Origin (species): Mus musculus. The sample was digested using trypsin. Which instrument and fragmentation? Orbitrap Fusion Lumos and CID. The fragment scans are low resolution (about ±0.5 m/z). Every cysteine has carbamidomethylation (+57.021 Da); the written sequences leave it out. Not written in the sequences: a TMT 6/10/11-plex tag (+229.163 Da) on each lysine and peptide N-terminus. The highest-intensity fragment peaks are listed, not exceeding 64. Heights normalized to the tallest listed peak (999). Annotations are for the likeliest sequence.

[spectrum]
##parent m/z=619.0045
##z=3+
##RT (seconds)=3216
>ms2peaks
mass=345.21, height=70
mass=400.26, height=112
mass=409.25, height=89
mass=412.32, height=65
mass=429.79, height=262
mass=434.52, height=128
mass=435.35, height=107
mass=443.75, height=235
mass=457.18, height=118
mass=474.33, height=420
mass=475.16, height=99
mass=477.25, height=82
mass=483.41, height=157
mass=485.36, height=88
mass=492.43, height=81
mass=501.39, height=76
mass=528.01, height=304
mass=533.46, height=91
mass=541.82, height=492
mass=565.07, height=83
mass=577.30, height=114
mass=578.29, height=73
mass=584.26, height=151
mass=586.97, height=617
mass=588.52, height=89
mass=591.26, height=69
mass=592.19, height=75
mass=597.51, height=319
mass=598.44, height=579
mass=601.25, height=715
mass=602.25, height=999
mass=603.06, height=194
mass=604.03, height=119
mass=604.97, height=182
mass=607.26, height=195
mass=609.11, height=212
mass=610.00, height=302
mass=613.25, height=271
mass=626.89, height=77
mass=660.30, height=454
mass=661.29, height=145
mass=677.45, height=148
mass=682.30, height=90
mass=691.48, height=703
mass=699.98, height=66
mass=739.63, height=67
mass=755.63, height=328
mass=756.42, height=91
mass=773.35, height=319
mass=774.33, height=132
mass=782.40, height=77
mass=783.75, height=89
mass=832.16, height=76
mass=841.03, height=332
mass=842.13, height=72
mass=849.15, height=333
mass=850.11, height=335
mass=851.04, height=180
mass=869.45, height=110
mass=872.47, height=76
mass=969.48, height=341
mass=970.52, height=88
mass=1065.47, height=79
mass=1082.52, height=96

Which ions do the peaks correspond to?
m/z 691.48: b11++
m/z 598.44: b9++
m/z 541.82: b8++
m/z 660.30: y6
m/z 474.33: y4
m/z 969.48: y9
m/z 841.03: b14++
m/z 755.63: b12++
m/z 773.35: y7
m/z 443.75: b6++
m/z 661.29: y6 iso1
m/z 774.33: y7 iso1
m/z 457.18: y4-NH3
m/z 400.26: b5++
m/z 869.45: b6-NH3
m/z 475.16: y4 iso1
m/z 1082.52: b8
m/z 485.36: y9++
m/z 970.52: y9 iso1
m/z 492.43: b7++
m/z 1065.47: b8-NH3
m/z 626.89: b10++
m/z 782.40: b5-NH3
m/z 501.39: b2
m/z 872.47: y8
m/z 345.21: b1

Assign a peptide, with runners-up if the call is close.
{"DRLGQSPVLGEQGNR": "99%"}